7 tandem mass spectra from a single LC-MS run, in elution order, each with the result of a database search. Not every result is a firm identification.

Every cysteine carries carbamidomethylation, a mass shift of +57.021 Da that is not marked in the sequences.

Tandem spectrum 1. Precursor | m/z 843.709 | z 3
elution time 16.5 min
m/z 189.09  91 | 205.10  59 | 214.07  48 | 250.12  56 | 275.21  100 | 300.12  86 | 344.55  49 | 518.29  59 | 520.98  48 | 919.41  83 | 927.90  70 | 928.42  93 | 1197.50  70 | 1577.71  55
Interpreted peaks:
275.21: y2 +KK
518.29: y4 +QD
1577.71: y14
927.90: y16²⁺ +NY
189.09: b2 +TS
300.12: b3-H2O
Peptide: TSEENINYNSNNSNENSVQDKK via the M+1 peak (toss-up, 60%)
Neutral mass: 2528.105 Da (M+1 peak)

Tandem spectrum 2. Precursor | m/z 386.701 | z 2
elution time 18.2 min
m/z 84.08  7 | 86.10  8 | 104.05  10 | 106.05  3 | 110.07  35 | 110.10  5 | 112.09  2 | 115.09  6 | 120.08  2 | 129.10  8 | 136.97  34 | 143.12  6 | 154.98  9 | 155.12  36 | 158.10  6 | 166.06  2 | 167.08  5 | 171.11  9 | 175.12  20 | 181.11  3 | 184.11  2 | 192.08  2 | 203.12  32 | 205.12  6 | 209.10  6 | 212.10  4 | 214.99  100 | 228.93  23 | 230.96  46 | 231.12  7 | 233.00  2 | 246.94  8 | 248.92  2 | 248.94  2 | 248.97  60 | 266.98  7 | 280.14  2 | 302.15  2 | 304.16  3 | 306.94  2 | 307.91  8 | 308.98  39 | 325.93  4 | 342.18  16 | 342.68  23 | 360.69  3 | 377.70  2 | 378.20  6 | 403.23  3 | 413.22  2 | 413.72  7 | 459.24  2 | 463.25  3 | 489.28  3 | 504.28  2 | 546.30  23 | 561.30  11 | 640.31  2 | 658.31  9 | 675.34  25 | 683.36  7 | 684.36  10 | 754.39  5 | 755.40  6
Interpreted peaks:
175.12: y1 +R
304.16: y2 +E
403.23: y3 +V
504.28: y4 +T
561.30: y5 +G
675.34: y6 +N
212.10: b2 +PN
658.31: y6-NH3
184.11: a2
377.70: p-H2O²⁺
112.09: imm. R-NH3
Peptide: PNGTVER (very likely, 90%)
PTMs: none
Share of listed intensity explained: 11%
Neutral mass: 771.387 Da

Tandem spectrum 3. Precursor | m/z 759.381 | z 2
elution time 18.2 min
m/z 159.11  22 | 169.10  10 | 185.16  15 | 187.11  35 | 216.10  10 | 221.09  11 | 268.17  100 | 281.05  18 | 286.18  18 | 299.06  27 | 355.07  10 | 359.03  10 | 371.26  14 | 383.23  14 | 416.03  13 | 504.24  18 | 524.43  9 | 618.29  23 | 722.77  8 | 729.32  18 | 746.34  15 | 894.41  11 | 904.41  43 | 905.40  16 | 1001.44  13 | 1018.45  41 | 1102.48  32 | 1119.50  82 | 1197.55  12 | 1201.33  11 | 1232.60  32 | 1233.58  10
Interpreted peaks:
504.24: y4
618.29: y5 +N
746.34: y6 +Q
904.41: y8 +GT
1018.45: y9 +N
1119.50: y10 +T
1232.60: y11 +I
187.11: b2 +VS
286.18: b3 +V
729.32: y6-NH3
1001.44: y9-NH3
1102.48: y10-NH3
169.10: b2-H2O
268.17: b3-H2O
159.11: a2
216.10: internal TN
Peptide: VSVITNGTQNNNEK (near certain, 99%)
PTMs: none
Share of listed intensity explained: 71%
Neutral mass: 1516.747 Da

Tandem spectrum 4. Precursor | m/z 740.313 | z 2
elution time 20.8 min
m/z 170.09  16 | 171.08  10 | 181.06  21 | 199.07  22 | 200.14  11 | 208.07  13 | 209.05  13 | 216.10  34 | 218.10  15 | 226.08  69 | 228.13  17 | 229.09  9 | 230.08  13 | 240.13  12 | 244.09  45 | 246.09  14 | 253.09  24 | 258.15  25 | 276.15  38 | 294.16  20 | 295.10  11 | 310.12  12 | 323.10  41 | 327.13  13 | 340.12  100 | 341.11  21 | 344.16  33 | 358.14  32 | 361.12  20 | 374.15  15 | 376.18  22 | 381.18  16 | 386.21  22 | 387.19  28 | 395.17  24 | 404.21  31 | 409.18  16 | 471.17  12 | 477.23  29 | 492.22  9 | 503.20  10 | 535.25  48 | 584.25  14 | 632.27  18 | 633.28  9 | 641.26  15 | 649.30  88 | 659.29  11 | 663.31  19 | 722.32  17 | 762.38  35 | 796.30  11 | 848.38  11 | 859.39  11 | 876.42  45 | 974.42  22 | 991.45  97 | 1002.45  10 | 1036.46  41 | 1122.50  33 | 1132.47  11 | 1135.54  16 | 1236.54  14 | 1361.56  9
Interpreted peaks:
276.15: y2 +EK
404.21: y3 +Q
535.25: y4 +M
649.30: y5 +N
762.38: y6 +I
876.42: y7 +N
991.45: y8 +D
1122.50: y9 +M
1236.54: y10 +N
244.09: b2 +EN
358.14: b3 +N
258.15: y2-H2O
386.21: y3-H2O
387.19: y3-NH3
632.27: y5-NH3
859.39: y7-NH3
974.42: y8-NH3
226.08: b2-H2O
340.12: b3-H2O
341.11: b3-NH3
471.17: b4-H2O
216.10: a2
200.14: internal NI-CO
218.10: internal NM-CO
228.13: internal NI
229.09: internal NN
230.08: internal DN
246.09: internal NM
361.12: internal NMD
503.20: internal NMQE
Peptide: ENNMDNINMQEK (near certain, 99%)
PTMs: none
Share of listed intensity explained: 62%
Neutral mass: 1478.611 Da

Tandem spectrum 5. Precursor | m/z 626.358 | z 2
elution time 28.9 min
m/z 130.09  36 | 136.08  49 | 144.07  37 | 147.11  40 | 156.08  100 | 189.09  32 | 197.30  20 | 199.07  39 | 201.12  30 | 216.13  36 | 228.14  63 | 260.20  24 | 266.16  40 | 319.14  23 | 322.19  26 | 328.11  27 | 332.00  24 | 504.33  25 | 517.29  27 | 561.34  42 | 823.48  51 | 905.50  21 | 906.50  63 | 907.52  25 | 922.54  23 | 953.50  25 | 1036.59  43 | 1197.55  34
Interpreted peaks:
147.11: y1 +K
260.20: y2 +I
504.33: y4 +PF
561.34: y5 +G
823.48: y7 +YV
922.54: y8 +V
1036.59: y9 +N
216.13: b2 +SK
130.09: y1-NH3
905.50: y8-NH3
136.08: imm. Y
Peptide: SKNVYVGPFIK (near certain, 99%)
PTMs: none
Share of listed intensity explained: 38%
Neutral mass: 1250.701 Da

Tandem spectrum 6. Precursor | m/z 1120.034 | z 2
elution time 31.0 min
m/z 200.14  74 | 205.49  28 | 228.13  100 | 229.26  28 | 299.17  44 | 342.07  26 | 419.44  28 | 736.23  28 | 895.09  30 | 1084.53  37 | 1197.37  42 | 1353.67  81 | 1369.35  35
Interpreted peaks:
1084.53: y9
1353.67: y12 +PTA
228.13: b2 +NL
299.17: b3 +A
200.14: a2
Peptide: NLANEENTPTAPHLIENQYA (toss-up, 60%)
Neutral mass: 2238.053 Da

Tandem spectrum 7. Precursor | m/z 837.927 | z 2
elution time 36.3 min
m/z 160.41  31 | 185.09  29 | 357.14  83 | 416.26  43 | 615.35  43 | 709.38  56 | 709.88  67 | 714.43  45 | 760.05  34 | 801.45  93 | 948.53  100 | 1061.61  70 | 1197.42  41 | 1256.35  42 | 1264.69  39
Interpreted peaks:
416.26: y3 +LQR
615.35: y5 +QA
714.43: y6 +V
801.45: y7 +S
948.53: y8 +F
1061.61: y9 +L
709.38: y13²⁺
357.14: internal DPGS
709.88: y13²⁺+i
Peptide: AADPGSDLFSVQALQR (very likely, 90%)
PTMs: none
Share of listed intensity explained: 74%
Neutral mass: 1673.839 Da

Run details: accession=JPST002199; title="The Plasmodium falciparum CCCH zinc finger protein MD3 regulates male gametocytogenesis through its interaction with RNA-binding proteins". The study asks how the CCCH zinc finger protein MD3 controls male gametocyte development in Plasmodium falciparum. Proximity labelling (BioID) of MD3 in gametocytes, followed by mass spectrometry of the biotinylated proteins, was used to map its interaction network. BioID proximity labelling in gametocytes, streptavidin enrichment of biotinylated proteins, then LC-MS/MS proteomics. Sample details: organism: Plasmodium falciparum. Protease for the digest: trypsin. Frag. method: HCD.